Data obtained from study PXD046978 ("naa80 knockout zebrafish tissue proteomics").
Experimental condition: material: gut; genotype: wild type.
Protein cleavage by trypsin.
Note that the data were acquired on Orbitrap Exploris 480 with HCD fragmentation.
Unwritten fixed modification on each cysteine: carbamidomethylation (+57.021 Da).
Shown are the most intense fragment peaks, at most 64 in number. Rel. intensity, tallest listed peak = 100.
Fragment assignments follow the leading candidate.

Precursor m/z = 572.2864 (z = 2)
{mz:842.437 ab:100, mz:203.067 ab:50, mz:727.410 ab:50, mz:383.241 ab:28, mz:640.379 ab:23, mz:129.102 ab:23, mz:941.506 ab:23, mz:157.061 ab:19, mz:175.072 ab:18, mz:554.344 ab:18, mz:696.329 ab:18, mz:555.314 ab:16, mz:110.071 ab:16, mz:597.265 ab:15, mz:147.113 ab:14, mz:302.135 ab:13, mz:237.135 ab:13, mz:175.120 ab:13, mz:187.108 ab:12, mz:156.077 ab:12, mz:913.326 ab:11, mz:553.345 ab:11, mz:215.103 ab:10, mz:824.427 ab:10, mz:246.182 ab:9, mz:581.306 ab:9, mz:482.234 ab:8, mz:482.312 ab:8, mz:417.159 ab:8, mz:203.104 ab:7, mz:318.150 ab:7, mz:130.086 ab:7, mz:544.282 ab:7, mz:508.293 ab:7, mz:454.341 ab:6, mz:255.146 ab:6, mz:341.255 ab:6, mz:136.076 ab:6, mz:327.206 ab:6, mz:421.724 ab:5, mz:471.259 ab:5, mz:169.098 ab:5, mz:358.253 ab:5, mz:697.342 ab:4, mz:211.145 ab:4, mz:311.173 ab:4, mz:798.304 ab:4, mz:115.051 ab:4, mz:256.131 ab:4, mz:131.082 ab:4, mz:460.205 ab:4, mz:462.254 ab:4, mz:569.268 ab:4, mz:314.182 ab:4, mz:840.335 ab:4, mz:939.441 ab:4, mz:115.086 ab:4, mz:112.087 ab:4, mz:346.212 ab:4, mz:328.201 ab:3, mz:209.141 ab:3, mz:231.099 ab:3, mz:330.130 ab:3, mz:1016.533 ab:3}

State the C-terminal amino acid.
It is lysine (K).

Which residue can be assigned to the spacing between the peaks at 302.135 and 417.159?
The gap equals 115.024 and corresponds to aspartate (D), which has a residue mass of 115.027.

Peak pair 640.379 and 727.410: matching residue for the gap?
The residue mass of serine (S) is 87.032, which matches the gap of 87.031.

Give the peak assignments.
147.11 y1
246.18 y2
383.24 y3
482.31 y4
553.35 y5
640.38 y6
727.41 y7
842.44 y8
421.72 y8^2
941.51 y9
471.26 y9^2
203.07 b2
302.14 b3
417.16 b4
129.10 y1-18
130.09 y1-17
824.43 y8-18
462.25 y9-18^2
175.07 a2
187.11 int DV-28
209.14 int VH-28
215.10 int DV
237.14 int VH
330.13 int DVD
110.07 immonium H

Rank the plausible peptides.
SDVDSSAVHVK
Posterior probability: 0.99
Also possible: nothing close